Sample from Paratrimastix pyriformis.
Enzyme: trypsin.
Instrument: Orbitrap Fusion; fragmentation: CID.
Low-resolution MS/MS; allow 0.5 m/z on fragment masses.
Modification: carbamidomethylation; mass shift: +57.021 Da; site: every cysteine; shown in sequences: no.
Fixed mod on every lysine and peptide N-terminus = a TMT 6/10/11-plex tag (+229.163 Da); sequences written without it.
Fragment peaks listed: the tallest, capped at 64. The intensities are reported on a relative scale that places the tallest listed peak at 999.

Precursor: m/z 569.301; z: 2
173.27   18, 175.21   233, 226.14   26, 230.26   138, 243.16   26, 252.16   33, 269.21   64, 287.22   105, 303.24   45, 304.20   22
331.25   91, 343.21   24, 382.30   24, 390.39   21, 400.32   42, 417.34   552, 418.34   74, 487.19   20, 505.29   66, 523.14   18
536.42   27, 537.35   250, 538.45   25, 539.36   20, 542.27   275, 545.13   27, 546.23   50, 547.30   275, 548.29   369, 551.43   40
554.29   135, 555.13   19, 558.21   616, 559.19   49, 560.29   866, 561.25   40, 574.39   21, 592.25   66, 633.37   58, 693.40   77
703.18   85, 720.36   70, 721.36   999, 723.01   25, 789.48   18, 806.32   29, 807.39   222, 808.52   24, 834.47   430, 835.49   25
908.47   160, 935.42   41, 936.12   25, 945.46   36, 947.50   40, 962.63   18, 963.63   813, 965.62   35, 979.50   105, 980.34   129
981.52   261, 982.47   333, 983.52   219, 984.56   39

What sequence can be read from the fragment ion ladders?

The precursor appears at m/z 569.301 with charge 2+; its neutral mass is 1136.587 Da.

From the C-terminus, the y series, with water plus one proton (19.018) as its origin:
y1 175.21: +156.19 = R
y2 304.20: +128.99 = E
y3 417.34: +113.14 = L/I
y5 633.37: +216.03 = a gap, perhaps D + T, or E + S
y6 720.36: +86.99 = S
y7 807.39: +87.03 = S
Last y -> MH+ (whole peptide): 330.20 = T with the terminal +229.16

b ions in order from the N-terminus, measured from a proton (1.007):
b1 331.25: +330.24 = T with the terminal +229.16
b2 418.34: +87.09 = S
b3 505.29: +86.95 = S
b4 592.25: +86.96 = S
b5 721.36: +129.11 = E
b6 834.47: +113.11 = L/I
b7 963.63: +129.16 = E
Whole peptide (MH+, less water) minus the last b ion: 155.95 = R

The peptide TSSSEIER is the match, with a theoretical mass of 1136.588 Da. Caveat: nothing in these steps tells L from I.

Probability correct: 0.99
Labelled peaks: {"175.21": "y_1 +R", "304.20": "y_2 +E", "417.34": "y_3 +I", "633.37": "y_5 +SE", "720.36": "y_6 +S", "807.39": "y_7 +S", "331.25": "b_1 +T", "418.34": "b_2 +S", "505.29": "b_3 +S", "592.25": "b_4 +S", "721.36": "b_5 +E", "834.47": "b_6 +I", "963.63": "b_7 +E", "287.22": "y_2-17", "789.48": "y_7-18", "574.39": "b_4-18", "945.46": "b_7-18", "303.24": "a_1", "390.39": "a_2", "693.40": "a_5", "560.29": "prec-18^2+", "808.52": "y_7 iso1", "835.49": "b_6 iso1"}